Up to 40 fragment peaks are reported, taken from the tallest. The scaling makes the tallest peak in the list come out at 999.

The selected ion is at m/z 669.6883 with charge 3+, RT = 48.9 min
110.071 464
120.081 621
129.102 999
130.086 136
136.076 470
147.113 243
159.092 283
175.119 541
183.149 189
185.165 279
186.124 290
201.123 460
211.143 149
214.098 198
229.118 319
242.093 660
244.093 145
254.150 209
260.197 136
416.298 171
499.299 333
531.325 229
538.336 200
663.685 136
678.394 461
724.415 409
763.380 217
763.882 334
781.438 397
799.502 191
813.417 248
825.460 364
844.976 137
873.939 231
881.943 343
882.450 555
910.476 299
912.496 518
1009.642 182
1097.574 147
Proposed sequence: (+26)-RIELWGEGQSFFDIKR
Probability correct: 65%
Matched peaks: immonium F (120.081), immonium W (159.092), y1 (175.119), int GEG (244.093), y3 (416.298), y4 (531.325), b4 (538.336), precursor-H2O^3 (663.685), y5 (678.394), b5 (724.415), b6 (781.438), y6 (825.460), b7 (910.476), y7 (912.496), y9 (1097.574)

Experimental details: Sample from Prevotella intermedia ATCC 25611 = DSM 20706. Conditions of this sample: strain: ATCC 25611; medium: brain-heart infusion and tryptic soy broth with hemin, vitamin K and cysteine; time: 24 h growth. The enzyme used for digestion was trypsin. Source instrument: Orbitrap Fusion Lumos.